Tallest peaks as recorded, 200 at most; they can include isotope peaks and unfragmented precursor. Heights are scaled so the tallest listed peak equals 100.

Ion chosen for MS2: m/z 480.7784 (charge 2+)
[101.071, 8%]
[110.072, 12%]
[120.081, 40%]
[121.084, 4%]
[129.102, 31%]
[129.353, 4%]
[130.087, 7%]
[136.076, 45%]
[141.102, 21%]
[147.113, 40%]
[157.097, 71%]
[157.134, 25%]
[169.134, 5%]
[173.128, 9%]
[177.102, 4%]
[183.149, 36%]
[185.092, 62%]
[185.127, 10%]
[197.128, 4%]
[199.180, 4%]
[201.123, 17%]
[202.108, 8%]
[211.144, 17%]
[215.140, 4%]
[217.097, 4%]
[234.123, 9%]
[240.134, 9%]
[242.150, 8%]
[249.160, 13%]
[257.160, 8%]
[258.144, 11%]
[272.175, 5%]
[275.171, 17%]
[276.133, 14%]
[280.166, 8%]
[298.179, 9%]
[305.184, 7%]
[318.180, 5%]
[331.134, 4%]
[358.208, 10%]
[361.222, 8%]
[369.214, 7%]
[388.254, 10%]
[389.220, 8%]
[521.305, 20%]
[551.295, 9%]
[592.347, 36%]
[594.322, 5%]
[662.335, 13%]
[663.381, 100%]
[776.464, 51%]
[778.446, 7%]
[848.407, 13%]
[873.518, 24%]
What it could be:
- SPIAGFLQK | 99%
Mods: none
Formula: C45H73N11O12
Calculated mass: 959.5440 Da
Precursor mass error: -1.8 ppm
Explained intensity: 71%
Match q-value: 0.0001
Source protein: Methylmalonyl-CoA epimerase, mitochondrial (mcee, Q502B7)
Residues: 105-113
Precursor neutral mass: 959.542 Da
Assigned peaks: 101.071 = imm(Q), 120.081 = imm(F), 121.084 = imm(F) isotope, 129.102 = y1-H2O+, 130.087 = y1-NH3+, 147.113 = y1+, 157.097 = a2+, 157.134 = IA-CO internal, 183.149 = PI-CO internal, 185.092 = b2+, 185.127 = IA internal, 211.144 = PI internal, 242.150 = LQ internal, 257.160 = y2-H2O+, 258.144 = y2-NH3+, 275.171 = y2+, 276.133 = AGF internal, 280.166 = b3-H2O+, 298.179 = b3+, 318.180 = GFL internal, 369.214 = b4+, 388.254 = y3+, 389.220 = FLQ internal, 592.347 = y5+, 663.381 = y6+, 776.464 = y7+, 873.518 = y8+

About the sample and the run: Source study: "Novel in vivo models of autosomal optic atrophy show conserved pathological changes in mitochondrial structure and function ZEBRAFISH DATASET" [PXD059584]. Taxonomy: Danio rerio. Conditions of this sample: material: larval heads. Enzyme used for proteolysis: trypsin. Instrument = Q Exactive. The software merged each recognised isotope cluster into one peak at charge 1.